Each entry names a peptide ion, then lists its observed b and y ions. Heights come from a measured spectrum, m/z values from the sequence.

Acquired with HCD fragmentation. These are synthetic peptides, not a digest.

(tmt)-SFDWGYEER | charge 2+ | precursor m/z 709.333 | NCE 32
175.1190 = 40 [y(1)]
304.1616 = 53 [y(2)]
317.2022 = 14 [b(1)]
433.2041 = 2 [y(3)]
464.2707 = 7 [b(2)]
579.2976 = 97 [b(3)]
596.2675 = 3 [y(4)]
653.2889 = 7 [y(5)]
765.3769 = 10 [b(4)]
822.3984 = 34 [b(5)]
839.3682 = 100 [y(6)]
954.3952 = 8 [y(7)]
985.4617 = 22 [b(6)]
1101.4636 = 10 [y(8)]
1114.5043 = 34 [b(7)]
1243.5469 = 16 [b(8)]

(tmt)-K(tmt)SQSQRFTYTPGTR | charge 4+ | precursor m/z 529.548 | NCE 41
175.1190 = 80 [y(1)]
215.6241 = 15 [y(4) 2+]
276.1666 = 4 [y(2)]
294.2177 = 9 [b(1) 2+]
333.1881 = 14 [y(3)]
337.7337 = 8 [b(2) 2+]
391.9083 = 18 [b(6) 3+]
401.7630 = 22 [b(3) 2+]
430.2408 = 100 [y(4)]
440.9311 = 2 [b(7) 3+]
445.2790 = 25 [b(4) 2+]
474.6137 = 12 [b(8) 3+]
509.3083 = 31 [b(5) 2+]
528.9681 = 17 [b(9) 3+]
531.2885 = 28 [y(5)]
549.7881 = 2 [y(9) 2+]
562.6507 = 24 [b(10) 3+]
595.0016 = 3 [b(11) 3+]
613.8174 = 2 [y(10) 2+]
614.0088 = 19 [b(12) 3+]
647.6913 = 16 [b(13) 3+]
657.3335 = 6 [y(11) 2+]
694.3519 = 35 [y(6)]
711.4169 = 9 [b(8) 2+]
721.3628 = 5 [y(12) 2+]
764.8788 = 23 [y(13) 2+]
792.9485 = 8 [b(9) 2+]
795.3995 = 30 [y(7)]
843.4724 = 16 [b(10) 2+]
920.5095 = 5 [b(12) 2+]
942.4680 = 27 [y(8)]

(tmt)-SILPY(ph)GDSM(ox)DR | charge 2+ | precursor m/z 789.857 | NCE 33
175.1190 = 44 [y(1)]
290.1459 = 9 [y(2)]
317.2022 = 37 [b(1)]
430.2863 = 77 [b(2)]
437.1813 = 1 [y(3)]
518.6757 = 2 [y(8) 2+]
524.2133 = 32 [y(4)]
543.3704 = 100 [b(3)]
640.4232 = 1 [b(4)]
696.2617 = 1 [y(6)]
883.4528 = 3 [b(5)]
940.4742 = 1 [b(6)]
1036.3441 = 15 [y(8)]
1055.5012 = 18 [b(7)]
1142.5332 = 2 [b(8)]
1149.4282 = 7 [y(9)]
1262.5123 = 2 [y(10)]
1404.5956 = 3 [b(10)]

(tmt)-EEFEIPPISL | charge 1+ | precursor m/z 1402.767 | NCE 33
359.2128 = 4 [b(1)]
429.2708 = 5 [y(4)]
488.2554 = 10 [b(2)]
526.3235 = 47 [y(5)]
635.3238 = 11 [b(3)]
764.3664 = 100 [b(4)]
877.4504 = 52 [b(5)]
974.5032 = 5 [b(6)]
1184.6400 = 1 [b(8)]

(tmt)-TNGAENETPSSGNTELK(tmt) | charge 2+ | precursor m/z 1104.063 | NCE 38
331.2179 = 33 [b(1)]
376.2757 = 100 [y(1)]
445.2608 = 33 [b(2)]
489.3598 = 66 [y(2)]
502.2823 = 28 [b(3)]
573.3194 = 48 [b(4)]
618.4024 = 29 [y(3)]
702.3620 = 61 [b(5)]
719.4501 = 22 [y(4)]
816.4049 = 40 [b(6)]
833.4930 = 11 [y(5)]
890.5145 = 23 [y(6)]
945.4475 = 72 [b(7)]
977.5465 = 17 [y(7)]
1046.4952 = 61 [b(8)]
1064.5785 = 13 [y(8)]
1161.6312 = 78 [y(9)]
1230.5800 = 5 [b(10)]
1262.6790 = 17 [y(10)]
1391.7216 = 5 [y(11)]
1505.7645 = 5 [y(12)]

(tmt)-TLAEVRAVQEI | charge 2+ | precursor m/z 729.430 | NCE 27
132.1019 = 4 [y(1)]
261.1445 = 4 [y(2)]
331.2179 = 38 [b(1)]
389.2031 = 11 [y(3)]
444.3019 = 25 [b(2)]
450.2792 = 19 [b(6) 2+]
485.7978 = 8 [b(7) 2+]
515.3391 = 15 [b(3)]
535.3320 = 10 [b(8) 2+]
599.3613 = 26 [b(9) 2+]
644.3817 = 84 [b(4)]
663.8826 = 100 [b(10) 2+]
715.4097 = 8 [y(6)]
743.4501 = 8 [b(5)]
814.4781 = 65 [y(7)]
943.5208 = 6 [y(8)]
1014.5579 = 16 [y(9)]
1127.6418 = 20 [y(10)]

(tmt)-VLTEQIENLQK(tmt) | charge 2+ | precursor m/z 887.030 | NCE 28
329.2386 = 100 [b(1)]
376.2757 = 81 [y(1)]
442.3227 = 67 [b(2)]
504.3343 = 62 [y(2)]
543.3704 = 38 [b(3)]
617.4184 = 24 [y(3)]
672.4130 = 57 [b(4)]
722.9141 = 10 [y(10) 2+]
731.4613 = 52 [y(4)]
800.4716 = 57 [b(5)]
860.5039 = 67 [y(5)]
913.5556 = 57 [b(6)]
973.5880 = 33 [y(6)]
1042.5981 = 38 [b(7)]
1101.6465 = 38 [y(7)]
1156.6411 = 24 [b(8)]
1230.6891 = 29 [y(8)]
1269.7252 = 29 [b(9)]
1331.7368 = 48 [y(9)]
1397.7838 = 19 [b(10)]
1444.8209 = 52 [y(10)]

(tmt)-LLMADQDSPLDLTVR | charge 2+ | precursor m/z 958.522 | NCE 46
175.1190 = 63 [y(1)]
274.1874 = 11 [y(2)]
343.2543 = 100 [b(1)]
375.2350 = 8 [y(3)]
456.3383 = 60 [b(2)]
488.3191 = 67 [y(4)]
508.2746 = 2 [y(9) 2+]
587.3788 = 31 [b(3)]
603.3461 = 4 [y(5)]
658.4160 = 15 [b(4)]
773.4429 = 24 [b(5)]
813.4828 = 7 [y(7)]
900.5149 = 21 [y(8)]
901.5015 = 13 [b(6)]
1016.5284 = 12 [b(7)]
1103.5604 = 4 [b(8)]
1143.6005 = 4 [y(10)]
1329.6644 = 1 [y(12)]

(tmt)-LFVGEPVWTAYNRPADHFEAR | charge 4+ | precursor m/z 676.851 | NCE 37
175.1190 = 15 [y(1)]
246.1561 = 21 [y(2)]
330.1666 = 1 [y(5) 2+]
343.2543 = 15 [b(1)]
375.1987 = 2 [y(3)]
471.7250 = 2 [y(8) 2+]
490.3227 = 29 [b(2)]
516.5832 = 1 [y(13) 3+]
522.2671 = 4 [y(4)]
549.7756 = 1 [y(9) 2+]
589.3911 = 26 [b(3)]
606.7971 = 5 [y(10) 2+]
646.4125 = 38 [b(4)]
659.3260 = 49 [y(5)]
688.3287 = 17 [y(11) 2+]
723.8473 = 32 [y(12) 2+]
774.3529 = 63 [y(6)]
775.4551 = 100 [b(5)]
845.3900 = 3 [y(7)]
867.4108 = 79 [y(14) 2+]
872.5079 = 11 [b(6)]
916.9450 = 13 [y(15) 2+]
942.4428 = 15 [y(8)]
965.4714 = 15 [y(16) 2+]
971.5764 = 24 [b(7)]
1058.5034 = 2 [y(18) 2+]